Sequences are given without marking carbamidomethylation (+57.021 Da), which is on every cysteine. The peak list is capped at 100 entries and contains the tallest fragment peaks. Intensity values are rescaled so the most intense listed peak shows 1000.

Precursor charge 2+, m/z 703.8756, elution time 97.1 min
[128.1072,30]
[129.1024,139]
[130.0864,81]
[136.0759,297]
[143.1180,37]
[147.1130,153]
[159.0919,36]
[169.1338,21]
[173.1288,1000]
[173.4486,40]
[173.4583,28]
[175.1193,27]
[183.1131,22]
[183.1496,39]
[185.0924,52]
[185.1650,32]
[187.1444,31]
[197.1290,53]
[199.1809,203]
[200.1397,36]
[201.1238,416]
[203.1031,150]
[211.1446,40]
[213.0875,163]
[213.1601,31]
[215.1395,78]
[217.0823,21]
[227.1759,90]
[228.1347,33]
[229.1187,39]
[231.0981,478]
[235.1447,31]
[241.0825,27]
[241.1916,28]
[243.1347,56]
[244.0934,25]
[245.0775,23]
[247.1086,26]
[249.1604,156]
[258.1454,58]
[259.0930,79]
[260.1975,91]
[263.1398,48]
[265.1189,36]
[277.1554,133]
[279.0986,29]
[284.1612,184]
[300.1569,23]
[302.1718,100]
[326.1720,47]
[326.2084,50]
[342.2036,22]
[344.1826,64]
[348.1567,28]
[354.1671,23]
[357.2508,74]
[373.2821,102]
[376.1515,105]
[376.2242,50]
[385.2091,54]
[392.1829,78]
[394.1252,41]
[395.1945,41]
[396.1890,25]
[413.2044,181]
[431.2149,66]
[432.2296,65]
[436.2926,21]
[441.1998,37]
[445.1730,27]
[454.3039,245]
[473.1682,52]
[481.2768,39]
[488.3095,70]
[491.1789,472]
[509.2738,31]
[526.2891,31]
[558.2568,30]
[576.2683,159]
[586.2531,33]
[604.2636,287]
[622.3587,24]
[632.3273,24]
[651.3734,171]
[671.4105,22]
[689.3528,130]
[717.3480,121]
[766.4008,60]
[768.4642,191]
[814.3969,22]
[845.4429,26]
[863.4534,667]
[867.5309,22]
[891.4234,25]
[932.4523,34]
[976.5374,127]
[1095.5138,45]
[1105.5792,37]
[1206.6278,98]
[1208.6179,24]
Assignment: SITELPDYDLLK
Reliability: 99%
Could also be: none close
Modified residues: none
Precursor mass error: +1.8 ppm
Share of listed intensity explained: 72%
Bonds covered: 10 of 11
Species: Fusobacterium nucleatum
Measured neutral mass: 1405.737 Da
Identified fragments: y1-H2O 129.1024 | y1-NH3 130.0864 | Imm-Y 136.0759 | y1 147.1130 | a2 173.1288 | b2-H2O 183.1131 | internal LP-CO 183.1496 | internal PD-CO 185.0924 | internal IT-CO 187.1444 | internal IT-H2O 197.1290 | internal LL-CO 199.1809 | b2 201.1238 | internal TE-CO 203.1031 | internal LP 211.1446 | internal PD 213.0875 | internal IT 215.1395 | internal LL 227.1759 | internal DL 229.1187 | internal TE 231.0981 | internal EL 243.1347 | y2 260.1975 | internal DY 279.0986 | b3-H2O 284.1612 | b3 302.1718 | internal LPD 326.1720 | internal DLL 342.2036 | internal ITE 344.1826 | y3 373.2821 | internal PDY 376.1515 | internal YDL 392.1829 | internal DYD 394.1252 | b4-H2O 413.2044 | b4 431.2149 | y7 2+ 432.2296 | y4 488.3095 | internal PDYD 491.1789 | b5-H2O 526.2891 | internal PDYDL 604.2636 | y5 651.3734 | internal PDYDLL 717.3480 | y6 766.4008 | y7-H2O 845.4429 | y7 863.4534 | y8 976.5374 | y9 1105.5792 | y10 1206.6278

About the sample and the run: Species sampled: Fusobacterium nucleatum subsp. nucleatum ATCC 23726. Conditions of this sample: strain: ATCC 23726; material: cells; genome: NZ_CP028109.1. Proteolysis: trypsin. The measurements used Orbitrap Fusion as the mass spectrometer and HCD for fragmentation.